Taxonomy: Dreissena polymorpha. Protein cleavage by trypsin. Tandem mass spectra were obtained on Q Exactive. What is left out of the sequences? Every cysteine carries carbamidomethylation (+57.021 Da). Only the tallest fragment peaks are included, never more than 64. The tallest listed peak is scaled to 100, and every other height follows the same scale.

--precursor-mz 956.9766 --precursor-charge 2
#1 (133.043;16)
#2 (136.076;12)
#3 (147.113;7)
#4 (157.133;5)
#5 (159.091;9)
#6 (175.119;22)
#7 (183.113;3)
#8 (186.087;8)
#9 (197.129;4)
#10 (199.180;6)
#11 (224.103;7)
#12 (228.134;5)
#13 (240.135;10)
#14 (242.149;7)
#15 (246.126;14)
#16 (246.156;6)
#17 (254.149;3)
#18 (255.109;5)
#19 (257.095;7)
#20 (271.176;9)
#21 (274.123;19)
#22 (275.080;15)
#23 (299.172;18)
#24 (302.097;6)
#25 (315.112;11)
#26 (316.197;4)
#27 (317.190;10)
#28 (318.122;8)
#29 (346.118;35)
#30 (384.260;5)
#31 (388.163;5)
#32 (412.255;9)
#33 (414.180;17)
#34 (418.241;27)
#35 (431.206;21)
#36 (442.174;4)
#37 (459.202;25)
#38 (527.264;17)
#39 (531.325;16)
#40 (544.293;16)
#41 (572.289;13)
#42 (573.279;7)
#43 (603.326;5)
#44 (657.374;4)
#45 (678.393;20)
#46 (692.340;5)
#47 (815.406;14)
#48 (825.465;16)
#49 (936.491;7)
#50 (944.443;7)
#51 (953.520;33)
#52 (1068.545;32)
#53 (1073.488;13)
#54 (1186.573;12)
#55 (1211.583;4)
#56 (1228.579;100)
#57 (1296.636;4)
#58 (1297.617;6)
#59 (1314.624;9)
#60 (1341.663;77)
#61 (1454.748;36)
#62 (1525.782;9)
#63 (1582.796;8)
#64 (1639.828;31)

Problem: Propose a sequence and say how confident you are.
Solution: LCGGALLCDQFFITAAR - confident

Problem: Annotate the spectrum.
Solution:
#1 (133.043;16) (imm C(cam))
#2 (136.076;12) (?)
#3 (147.113;7) (?)
#4 (157.133;5) (?)
#5 (159.091;9) (?)
#6 (175.119;22) (y1+)
#7 (183.113;3) (?)
#8 (186.087;8) (int. GGA)
#9 (197.129;4) (?)
#10 (199.180;6) (?)
#11 (224.103;7) (?)
#12 (228.134;5) (?)
#13 (240.135;10) (?)
#14 (242.149;7) (int. GAL)
#15 (246.126;14) (a2+)
#16 (246.156;6) (y2+)
#17 (254.149;3) (?)
#18 (255.109;5) (?)
#19 (257.095;7) (?)
#20 (271.176;9) (?)
#21 (274.123;19) (b2+)
#22 (275.080;15) (int. CGG)
#23 (299.172;18) (int. GGAL)
#24 (302.097;6) (?)
#25 (315.112;11) (?)
#26 (316.197;4) (?)
#27 (317.190;10) (y3+)
#28 (318.122;8) (?)
#29 (346.118;35) (int. CGGA)
#30 (384.260;5) (?)
#31 (388.163;5) (b4+)
#32 (412.255;9) (?)
#33 (414.180;17) (?)
#34 (418.241;27) (y4+)
#35 (431.206;21) (a5+)
#36 (442.174;4) (?)
#37 (459.202;25) (b5+)
#38 (527.264;17) (?)
#39 (531.325;16) (y5+)
#40 (544.293;16) (a6+)
#41 (572.289;13) (b6+)
#42 (573.279;7) (?)
#43 (603.326;5) (?)
#44 (657.374;4) (?)
#45 (678.393;20) (y6+)
#46 (692.340;5) (?)
#47 (815.406;14) (?)
#48 (825.465;16) (y7+)
#49 (936.491;7) (y8-NH3+)
#50 (944.443;7) (?)
#51 (953.520;33) (y8+)
#52 (1068.545;32) (y9+)
#53 (1073.488;13) (?)
#54 (1186.573;12) (?)
#55 (1211.583;4) (?)
#56 (1228.579;100) (y10+)
#57 (1296.636;4) (?)
#58 (1297.617;6) (?)
#59 (1314.624;9) (?)
#60 (1341.663;77) (y11+)
#61 (1454.748;36) (y12+)
#62 (1525.782;9) (y13+)
#63 (1582.796;8) (y14+)
#64 (1639.828;31) (y15+)